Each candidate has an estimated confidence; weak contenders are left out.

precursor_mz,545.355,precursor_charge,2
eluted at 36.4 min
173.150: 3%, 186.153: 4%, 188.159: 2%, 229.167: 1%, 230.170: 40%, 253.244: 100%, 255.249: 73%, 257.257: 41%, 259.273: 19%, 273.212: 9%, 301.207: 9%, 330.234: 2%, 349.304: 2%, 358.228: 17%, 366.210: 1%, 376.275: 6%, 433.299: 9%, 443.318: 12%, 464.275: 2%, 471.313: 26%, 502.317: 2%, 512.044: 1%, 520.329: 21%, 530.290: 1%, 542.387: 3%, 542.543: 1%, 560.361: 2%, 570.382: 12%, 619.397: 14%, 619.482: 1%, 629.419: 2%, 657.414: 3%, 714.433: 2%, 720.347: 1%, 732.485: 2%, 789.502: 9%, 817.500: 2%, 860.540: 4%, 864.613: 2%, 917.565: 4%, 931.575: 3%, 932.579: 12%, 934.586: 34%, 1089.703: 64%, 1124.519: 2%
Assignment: (+229.16)-AGLVSGK(+229.16)
Estimated confidence: 0.99
Modified residues: a TMT 6/10/11-plex tag on the N-terminus and a TMT 6/10/11-plex tag on K7; Calculated mass: 1088.6959 Da; Intensity explained: 45%; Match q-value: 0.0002; Observed mass: 1088.695 Da; Order not fixed by the main ion series: none
Peak annotations: parent 1089.703 | tag ion 230.170 | b3 471.313 | y3 520.329 | b2 358.228 | y4 619.397 | a3 443.318 | b4 570.382 | y6 789.502 | b1 301.207 | a1 273.212 | y2 433.299 | y1 376.275 | a4 542.387 | b5 657.414 | a2 330.234 | y5 732.485 | y3-H2O 502.317 | a5 629.419 | b6 714.433

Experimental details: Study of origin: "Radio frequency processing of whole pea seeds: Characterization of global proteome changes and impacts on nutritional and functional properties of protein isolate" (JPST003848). This sample is of Lathyrus oleraceus subsp. oleraceus origin. The sample: material: seed protein isolate. The proteins were cleaved with trypsin. Acquisition instrument: Q Exactive.